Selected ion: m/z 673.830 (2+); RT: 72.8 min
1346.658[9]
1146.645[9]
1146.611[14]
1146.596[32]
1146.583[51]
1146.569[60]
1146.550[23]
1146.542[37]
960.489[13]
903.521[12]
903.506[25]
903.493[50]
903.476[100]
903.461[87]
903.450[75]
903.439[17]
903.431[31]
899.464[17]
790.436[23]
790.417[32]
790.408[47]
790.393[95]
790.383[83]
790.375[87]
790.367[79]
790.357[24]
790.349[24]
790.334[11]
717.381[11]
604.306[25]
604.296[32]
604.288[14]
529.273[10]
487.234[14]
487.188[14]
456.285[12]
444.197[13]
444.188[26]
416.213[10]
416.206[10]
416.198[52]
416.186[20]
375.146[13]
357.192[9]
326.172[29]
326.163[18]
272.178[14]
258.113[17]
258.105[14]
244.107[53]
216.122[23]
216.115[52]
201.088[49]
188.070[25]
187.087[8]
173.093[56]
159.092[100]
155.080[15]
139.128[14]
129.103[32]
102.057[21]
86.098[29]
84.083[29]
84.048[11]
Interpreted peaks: 86.098 [Imm-L/I] | 159.092 [Imm-W] | 173.093 [a2] | 187.087 [y1-H2O] | 201.088 [b2] | 244.107 [y2-H2O] | 258.105 [b3] | 357.192 [int(GWI)] | 444.188 [b4] | 604.296 [y4] | 790.375 [y5] | 899.464 [b7] | 903.461 [y6] | 1146.569 [y8]
Rank 1: AEGWIWRWGW
Confidence: 99%
Theoretical neutral mass: 1345.6356 Da
Bond coverage: 6 of 9
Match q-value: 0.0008

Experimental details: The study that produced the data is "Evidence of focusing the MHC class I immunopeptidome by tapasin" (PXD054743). Sample source (organism): Homo sapiens. Sample conditions: strain: LCL 721.220; material: B-lymphoblast cell line; genotype: HLA-B*44:02 with tapasin; extract: MHC class I immunoaffinity purified peptides, acid eluted; fraction: 7. The workflow contained no protease digestion step. Recorded on TripleTOF 5600.